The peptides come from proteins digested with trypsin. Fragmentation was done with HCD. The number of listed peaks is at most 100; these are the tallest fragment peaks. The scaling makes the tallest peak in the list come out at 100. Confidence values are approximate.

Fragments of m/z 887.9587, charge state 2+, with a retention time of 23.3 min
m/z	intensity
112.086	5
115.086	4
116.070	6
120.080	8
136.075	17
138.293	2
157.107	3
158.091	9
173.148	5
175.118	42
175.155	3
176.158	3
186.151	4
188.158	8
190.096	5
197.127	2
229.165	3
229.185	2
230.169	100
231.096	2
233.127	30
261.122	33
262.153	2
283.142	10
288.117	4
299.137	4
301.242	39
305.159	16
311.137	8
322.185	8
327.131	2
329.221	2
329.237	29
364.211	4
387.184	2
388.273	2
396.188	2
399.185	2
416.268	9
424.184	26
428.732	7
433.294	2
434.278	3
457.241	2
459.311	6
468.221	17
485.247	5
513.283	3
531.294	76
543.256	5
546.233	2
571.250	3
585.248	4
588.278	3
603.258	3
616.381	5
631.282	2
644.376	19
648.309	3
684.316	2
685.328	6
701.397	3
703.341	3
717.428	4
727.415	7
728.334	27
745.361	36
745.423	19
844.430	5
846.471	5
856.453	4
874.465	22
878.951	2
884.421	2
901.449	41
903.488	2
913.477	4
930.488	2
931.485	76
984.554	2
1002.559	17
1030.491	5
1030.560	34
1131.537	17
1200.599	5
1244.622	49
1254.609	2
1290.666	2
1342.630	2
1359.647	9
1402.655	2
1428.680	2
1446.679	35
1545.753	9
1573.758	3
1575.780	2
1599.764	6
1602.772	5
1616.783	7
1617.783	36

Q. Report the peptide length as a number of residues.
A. The peptide has 13 residues.

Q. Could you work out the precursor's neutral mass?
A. Applying (m/z − 1.00728) × 2 yields 1773.903 Da.

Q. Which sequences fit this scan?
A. (+229.16)-VSDLTEGVPYYFR, probability 0.99

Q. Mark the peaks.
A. 175.12 (y1); 322.19 (y2); 485.25 (y3); 648.31 (y4); 745.36 (y5); 844.43 (y6); 901.45 (y7); 1030.49 (y8); 1131.54 (y9); 1244.62 (y10); 1359.65 (y11); 1446.68 (y12); 329.24 (b1); 416.27 (b2); 531.29 (b3); 644.38 (b4); 745.42 (b5); 874.47 (b6); 931.49 (b7); 1030.56 (b8); 1290.67 (b10); 157.11 (y1-18); 158.09 (y1-17); 305.16 (y2-17); 468.22 (y3-17); 631.28 (y4-17); 728.33 (y5-17); 884.42 (y7-17); 1342.63 (y11-17); 1428.68 (y12-18); 513.28 (b3-18); 727.42 (b5-18); 856.45 (b6-18); 913.48 (b7-18); 301.24 (a1); 388.27 (a2); 616.38 (a4); 717.43 (a5); 846.47 (a6); 903.49 (a7); 1002.56 (a8); 878.95 (parent-18(2+)); 197.13 (internal-VP); 231.10 (internal-TE); 233.13 (internal-PY-28); 261.12 (internal-PY); 283.14 (internal-YF-28); 288.12 (internal-TEG); 299.14 (internal-YY-28); 311.14 (internal-YF); 327.13 (internal-YY); 387.18 (internal-TEGV); 424.18 (internal-PYY); 571.25 (internal-PYYF); 112.09 (immonium R-17); 120.08 (immonium F); 136.08 (immonium Y); 230.17 (whole tag)

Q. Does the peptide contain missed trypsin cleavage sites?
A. Zero missed sites.